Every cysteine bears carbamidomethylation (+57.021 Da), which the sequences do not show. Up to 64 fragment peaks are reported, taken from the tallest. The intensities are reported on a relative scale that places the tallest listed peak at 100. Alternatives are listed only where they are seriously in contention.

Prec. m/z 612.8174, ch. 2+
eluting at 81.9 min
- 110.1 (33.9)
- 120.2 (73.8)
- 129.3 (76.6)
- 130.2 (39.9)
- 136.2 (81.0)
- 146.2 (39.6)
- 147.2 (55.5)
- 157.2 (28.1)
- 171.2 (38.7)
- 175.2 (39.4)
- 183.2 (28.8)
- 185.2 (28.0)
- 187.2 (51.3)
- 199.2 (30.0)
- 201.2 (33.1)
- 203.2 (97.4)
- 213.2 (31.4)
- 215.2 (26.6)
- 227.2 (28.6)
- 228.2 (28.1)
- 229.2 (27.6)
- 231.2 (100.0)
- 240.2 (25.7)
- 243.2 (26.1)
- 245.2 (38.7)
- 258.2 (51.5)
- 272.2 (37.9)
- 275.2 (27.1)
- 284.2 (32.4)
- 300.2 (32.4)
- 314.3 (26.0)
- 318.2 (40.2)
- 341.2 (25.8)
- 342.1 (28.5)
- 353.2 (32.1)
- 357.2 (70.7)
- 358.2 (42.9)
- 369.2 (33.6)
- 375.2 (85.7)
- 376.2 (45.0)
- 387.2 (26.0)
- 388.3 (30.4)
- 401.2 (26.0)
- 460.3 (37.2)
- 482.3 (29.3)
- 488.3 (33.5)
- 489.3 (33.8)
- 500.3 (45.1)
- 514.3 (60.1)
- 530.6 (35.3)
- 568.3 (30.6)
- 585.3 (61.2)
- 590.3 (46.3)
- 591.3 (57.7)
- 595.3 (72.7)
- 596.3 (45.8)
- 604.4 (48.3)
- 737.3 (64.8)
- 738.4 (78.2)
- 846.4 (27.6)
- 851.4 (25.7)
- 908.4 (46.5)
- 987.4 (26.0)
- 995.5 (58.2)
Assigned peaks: 147.2 is y1; 275.2 is y2; 388.3 is y3; 590.3 is y5; 737.3 is y6; 369.2 is y6++; 231.2 is b2; 318.2 is b3; 375.2 is b4; 488.3 is b5; 300.2 is b3-H2O; 357.2 is b4-H2O; 146.2 is a1; 203.2 is a2; 120.2 is Imm-F
Potential peptides: {"[+26.0157]-FGSGLFSDLQK": 0.90}
Calculated monoisotopic mass: 1223.6186 Da
Explained intensity: 30%
Source protein: Uncharacterized protein (SPN3US_0039, G5DED2)
Location: 431-441
Protein's organism: Salmonella phage
Measured neutral mass: 1223.620 Da
Residues whose order the peaks leave open: F1-G2, S7-D8

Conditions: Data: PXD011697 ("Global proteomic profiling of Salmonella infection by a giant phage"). Sample origin: Salmonella phage SPN3US. Recorded for this sample: material: cells; medium: M9CA medium with glucose. Protease used: trypsin. Recorded on Orbitrap Fusion Lumos. Fragment tolerance: 0.5 m/z.